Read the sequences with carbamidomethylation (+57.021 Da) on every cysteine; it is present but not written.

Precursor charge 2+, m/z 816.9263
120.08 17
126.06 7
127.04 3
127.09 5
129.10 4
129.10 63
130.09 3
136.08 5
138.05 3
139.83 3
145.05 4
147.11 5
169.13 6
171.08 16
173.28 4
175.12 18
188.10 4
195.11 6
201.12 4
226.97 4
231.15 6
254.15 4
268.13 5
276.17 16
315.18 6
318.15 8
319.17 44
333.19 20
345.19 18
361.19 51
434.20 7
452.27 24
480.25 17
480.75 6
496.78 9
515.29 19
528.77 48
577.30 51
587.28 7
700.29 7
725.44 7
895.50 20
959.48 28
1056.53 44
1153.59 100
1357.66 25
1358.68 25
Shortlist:
#1 FKGFPPPVLSEDGSR (confidence 99%)
Mods: none
Theoretical neutral mass: 1631.8308 Da
Precursor error: +4.5 ppm
Explained intensity: 51%
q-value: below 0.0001
Neutral mass: 1631.838 Da
Assignments: y(1) = 175.12, y(3) = 319.17, y(4) = 434.20, y(9) = 959.48, y(10) = 1056.53, y(10)++ = 528.77, y(11) = 1153.59, y(11)++ = 577.30, b(2) = 276.17, b(3) = 333.19, b(3)-H2O = 315.18, int PP = 195.11, int LS = 201.12, imm. F = 120.08

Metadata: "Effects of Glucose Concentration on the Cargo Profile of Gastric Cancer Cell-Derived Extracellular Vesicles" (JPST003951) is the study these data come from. The biological source of the sample is Mus musculus. EVs isolated from conditioned media of GAN-KP cells; proteins analysed by LC-MS/MS on a Q Exactive and searched against SwissProt Mus musculus. Sample details: strain: GAN-KP gastric cancer cells; material: extracellular vesicles from conditioned medium. The digestion used trypsin. Acquisition instrument: Q Exactive.